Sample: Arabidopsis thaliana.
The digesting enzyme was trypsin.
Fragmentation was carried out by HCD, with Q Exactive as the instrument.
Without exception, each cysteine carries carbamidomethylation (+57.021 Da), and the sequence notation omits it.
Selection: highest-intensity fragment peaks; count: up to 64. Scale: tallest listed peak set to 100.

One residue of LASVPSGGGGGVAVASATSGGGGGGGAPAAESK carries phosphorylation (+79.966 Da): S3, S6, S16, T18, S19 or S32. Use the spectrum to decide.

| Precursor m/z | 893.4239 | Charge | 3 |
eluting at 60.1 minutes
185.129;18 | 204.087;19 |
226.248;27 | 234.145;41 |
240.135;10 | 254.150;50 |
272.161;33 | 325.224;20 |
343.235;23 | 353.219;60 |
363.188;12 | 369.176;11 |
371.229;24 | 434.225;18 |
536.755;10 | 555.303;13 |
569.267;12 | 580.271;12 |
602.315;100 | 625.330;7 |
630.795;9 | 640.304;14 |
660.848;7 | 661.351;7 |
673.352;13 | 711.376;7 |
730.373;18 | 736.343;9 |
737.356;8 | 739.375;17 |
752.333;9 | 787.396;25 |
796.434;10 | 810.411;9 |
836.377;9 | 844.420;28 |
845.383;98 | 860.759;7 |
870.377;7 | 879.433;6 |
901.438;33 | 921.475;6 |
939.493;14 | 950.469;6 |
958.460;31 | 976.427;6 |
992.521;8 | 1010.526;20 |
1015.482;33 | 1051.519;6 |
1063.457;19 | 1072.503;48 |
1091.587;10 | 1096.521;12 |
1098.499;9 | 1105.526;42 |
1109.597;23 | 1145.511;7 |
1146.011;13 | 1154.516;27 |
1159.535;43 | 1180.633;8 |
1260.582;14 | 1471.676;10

S16 bears the modification, and the peptide is LASVPSGGGGGVAVAS[Phospho]ATSGGGGGGGAPAAESK. The evidence from y16^2 at 630.795 and y16 at 1260.582 fits S16 and not T18. Ion(s) y15^2 at 580.271, y15 at 1159.535 and y16 at 1260.582: match for S16, no match for S19. Judged by b12 at 939.493, b13 at 1010.526 and b14 at 1109.597, the fit is to S16 and not to S6.

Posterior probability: 99%
Matched peaks: 185.129: b2, 234.145: y2, 240.135: APA internal, 254.150: b3-H2O, 272.161: b3, 343.235: a4, 353.219: b4-H2O, 363.188: y3, 369.176: PAAE internal, 371.229: b4, 434.225: y4, 536.755: y14^2, 580.271: y15^2, 602.315: y6, 630.795: y16^2, 673.352: y7, 730.373: y8, 736.343: y19-H3PO4^2, 787.396: y9, 844.420: y10, 860.759: parent-H3PO4^3, 870.377: y21^2, 901.438: y11, 921.475: b12-H2O, 939.493: b12, 958.460: y12, 992.521: b13-H2O, 1010.526: b13, 1015.482: y13, 1072.503: y14, 1091.587: b14-H2O, 1105.526: y29-H3PO4^2, 1109.597: b14, 1145.511: y29-H2O^2, 1146.011: y29-NH3^2, 1154.516: y29^2, 1159.535: y15, 1180.633: b15, 1260.582: y16, 1471.676: y19-H3PO4